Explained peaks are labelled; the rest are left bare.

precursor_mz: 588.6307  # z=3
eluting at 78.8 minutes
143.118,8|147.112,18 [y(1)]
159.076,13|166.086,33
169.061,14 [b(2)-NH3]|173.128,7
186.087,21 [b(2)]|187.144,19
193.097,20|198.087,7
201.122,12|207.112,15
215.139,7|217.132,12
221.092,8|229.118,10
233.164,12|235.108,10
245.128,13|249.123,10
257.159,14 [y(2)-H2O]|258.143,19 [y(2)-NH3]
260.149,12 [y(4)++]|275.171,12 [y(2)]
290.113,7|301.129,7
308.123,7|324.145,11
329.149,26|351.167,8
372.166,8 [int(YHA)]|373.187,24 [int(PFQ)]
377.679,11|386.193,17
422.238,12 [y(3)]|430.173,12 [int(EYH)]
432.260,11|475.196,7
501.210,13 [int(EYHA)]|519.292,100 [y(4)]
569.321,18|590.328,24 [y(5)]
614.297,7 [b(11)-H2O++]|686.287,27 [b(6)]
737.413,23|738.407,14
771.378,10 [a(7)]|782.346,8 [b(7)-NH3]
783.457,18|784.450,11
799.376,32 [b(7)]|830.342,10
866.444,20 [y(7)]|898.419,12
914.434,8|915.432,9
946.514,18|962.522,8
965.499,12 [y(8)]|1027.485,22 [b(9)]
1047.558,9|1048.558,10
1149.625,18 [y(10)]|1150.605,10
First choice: GQEYHAIVEFAPFQK (confidence 0.99)
Modified residues: none
Precursor mass error: +1.4 ppm
Share of listed intensity explained: 47%
Backbone bonds with an ion: 11 of 14
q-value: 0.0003
Source protein: UPF3B, regulator of nonsense mediated mRNA decay (Upf3b, A0A0U1RRP3)
Order not shown by the fragments: G1-Q2, E3-H5

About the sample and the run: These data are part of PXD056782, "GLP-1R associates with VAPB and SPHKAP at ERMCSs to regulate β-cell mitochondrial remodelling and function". The sample analysed here came from Rattus norvegicus. Recorded for this sample: material: beta cell line (insulinoma cells); extract: anti-FLAG co-immunoprecipitate, on-bead tryptic digest. Protease used: trypsin. The mass spectrometer used was Q Exactive, with HCD as the fragmentation method.